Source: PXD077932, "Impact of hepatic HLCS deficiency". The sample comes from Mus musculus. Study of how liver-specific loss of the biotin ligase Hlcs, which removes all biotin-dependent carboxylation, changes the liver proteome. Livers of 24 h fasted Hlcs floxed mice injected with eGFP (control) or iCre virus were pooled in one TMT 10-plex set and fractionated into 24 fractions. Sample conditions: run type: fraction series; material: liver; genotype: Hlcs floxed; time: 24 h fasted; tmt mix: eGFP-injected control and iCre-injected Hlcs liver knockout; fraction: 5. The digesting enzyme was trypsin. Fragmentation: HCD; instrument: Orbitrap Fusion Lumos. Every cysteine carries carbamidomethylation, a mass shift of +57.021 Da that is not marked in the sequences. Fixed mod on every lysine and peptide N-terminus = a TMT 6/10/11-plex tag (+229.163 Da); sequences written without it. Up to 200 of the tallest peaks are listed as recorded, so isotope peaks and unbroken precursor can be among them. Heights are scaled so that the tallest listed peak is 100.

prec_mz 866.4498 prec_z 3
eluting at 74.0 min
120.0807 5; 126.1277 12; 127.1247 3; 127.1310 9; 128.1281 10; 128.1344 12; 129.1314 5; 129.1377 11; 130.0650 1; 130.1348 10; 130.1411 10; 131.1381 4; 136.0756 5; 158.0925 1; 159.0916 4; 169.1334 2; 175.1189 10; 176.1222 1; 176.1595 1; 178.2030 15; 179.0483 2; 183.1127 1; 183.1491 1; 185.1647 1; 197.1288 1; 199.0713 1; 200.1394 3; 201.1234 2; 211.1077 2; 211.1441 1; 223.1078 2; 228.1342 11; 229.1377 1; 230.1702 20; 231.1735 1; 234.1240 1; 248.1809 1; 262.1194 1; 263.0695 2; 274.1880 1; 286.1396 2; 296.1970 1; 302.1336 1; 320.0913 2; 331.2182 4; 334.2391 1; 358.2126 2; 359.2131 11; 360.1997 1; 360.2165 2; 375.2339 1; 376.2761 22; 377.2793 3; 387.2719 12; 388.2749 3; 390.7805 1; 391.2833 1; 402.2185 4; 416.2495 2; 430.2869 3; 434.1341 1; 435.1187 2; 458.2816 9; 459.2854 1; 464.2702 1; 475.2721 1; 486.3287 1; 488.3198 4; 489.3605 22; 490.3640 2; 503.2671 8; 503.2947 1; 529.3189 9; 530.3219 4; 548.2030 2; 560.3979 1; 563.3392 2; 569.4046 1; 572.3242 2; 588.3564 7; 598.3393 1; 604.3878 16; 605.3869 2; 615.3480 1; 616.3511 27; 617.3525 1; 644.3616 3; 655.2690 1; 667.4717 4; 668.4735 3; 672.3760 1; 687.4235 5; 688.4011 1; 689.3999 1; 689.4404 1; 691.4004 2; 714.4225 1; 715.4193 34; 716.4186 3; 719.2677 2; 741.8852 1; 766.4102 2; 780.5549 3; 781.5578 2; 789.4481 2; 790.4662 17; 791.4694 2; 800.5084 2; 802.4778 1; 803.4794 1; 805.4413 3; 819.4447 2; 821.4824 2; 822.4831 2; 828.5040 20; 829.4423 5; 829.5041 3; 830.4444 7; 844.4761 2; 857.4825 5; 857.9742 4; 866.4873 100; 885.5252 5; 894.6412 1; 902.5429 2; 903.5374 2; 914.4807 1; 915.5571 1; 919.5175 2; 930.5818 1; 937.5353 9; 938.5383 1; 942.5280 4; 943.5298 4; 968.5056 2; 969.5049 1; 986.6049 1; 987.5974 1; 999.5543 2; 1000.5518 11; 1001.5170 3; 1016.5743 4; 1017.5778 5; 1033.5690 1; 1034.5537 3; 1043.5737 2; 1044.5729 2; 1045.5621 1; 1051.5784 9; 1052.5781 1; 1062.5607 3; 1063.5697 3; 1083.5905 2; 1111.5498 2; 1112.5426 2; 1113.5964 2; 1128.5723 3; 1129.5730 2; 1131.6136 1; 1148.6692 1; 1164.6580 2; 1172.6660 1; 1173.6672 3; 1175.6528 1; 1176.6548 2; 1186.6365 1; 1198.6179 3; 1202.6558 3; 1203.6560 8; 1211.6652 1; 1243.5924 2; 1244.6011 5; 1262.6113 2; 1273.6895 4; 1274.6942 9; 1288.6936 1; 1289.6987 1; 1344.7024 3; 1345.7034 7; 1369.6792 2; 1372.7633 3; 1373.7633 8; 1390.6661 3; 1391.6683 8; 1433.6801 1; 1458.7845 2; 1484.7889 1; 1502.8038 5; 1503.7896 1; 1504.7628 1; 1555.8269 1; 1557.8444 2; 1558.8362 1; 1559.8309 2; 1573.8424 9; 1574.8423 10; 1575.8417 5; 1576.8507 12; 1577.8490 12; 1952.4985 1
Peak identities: 376.2761 is y1 +K | 489.3605 is y2 +L | 604.3878 is y3 +D | 790.4662 is y4 +W | 937.5353 is y5 +F | 1051.5784 is y6 +N | 1164.6580 is y7 +L | 402.2185 is b2 +GD | 503.2671 is b3 +T | 616.3511 is b4 +L | 715.4193 is b5 +V | 828.5040 is b6 +L | 885.5252 is b7 +G | 1000.5518 is b8 +D | 1262.6113 is b10 +M[Oxidation]D | 1433.6801 is b12 +GN | 919.5175 is y5-H2O | 1033.5690 is y6-H2O | 1034.5537 is y6-NH3 | 598.3393 is b4-H2O | 1083.5905 is b9-CH4SO | 1198.6179 is b10-CH4SO | 1244.6011 is b10-H2O | 1369.6792 is b12-CH4SO | 475.2721 is a3 | 588.3564 is a4 | 687.4235 is a5 | 800.5084 is a6 | 286.1396 is int. LGD | 320.0913 is int. GDM[Oxidation] | 434.1341 is int. M[Oxidation]DGN | 435.1187 is int. GDM[Oxidation]D | 120.0807 is Imm-F | 159.0916 is Imm-W | 230.1702 is cleaved tag | 126.1277 is reporter ion | 127.1247 is reporter ion | 127.1310 is reporter ion | 128.1281 is reporter ion | 128.1344 is reporter ion | 129.1314 is reporter ion | 129.1377 is reporter ion | 130.1348 is reporter ion | 130.1411 is reporter ion | 131.1381 is reporter ion | 231.1735 is cleaved tag 13C | 377.2793 is y1 13C | 490.3640 is y2 13C | 605.3869 is y3 13C | 617.3525 is b4 13C | 716.4186 is b5 13C | 791.4694 is y4 13C | 829.5041 is b6 13C | 938.5383 is y5 13C | 1052.5781 is y6 13C
Candidate peptides:
1. GDTLVLGDM[Oxidation]DGNLNFWDLK - confident, 99%
Elemental formula: C110[13C]8H183N25[15N]2O36S
Share of listed intensity explained: 43%
Backbone bonds with an ion: 15 of 18
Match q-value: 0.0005
Source protein: WD repeat-containing protein 11 (Wdr11, Q8K1X1)
Likely interfering peptide: EVAWNLTSVDLVR/2 at m/z 865.98, with 175.1189 is y1 | 274.1880 is y2 | 387.2719 is y3 | 458.2816 is b2 | 529.3189 is b3 | 688.4011 is y6 | 789.4481 is y7 | 829.4423 is b5 | 942.5280 is b6 | 1016.5743 is y9 | 1043.5737 is b7 | 1202.6558 is y10 | 1273.6895 is y11 | 1344.7024 is b10 | 1372.7633 is y12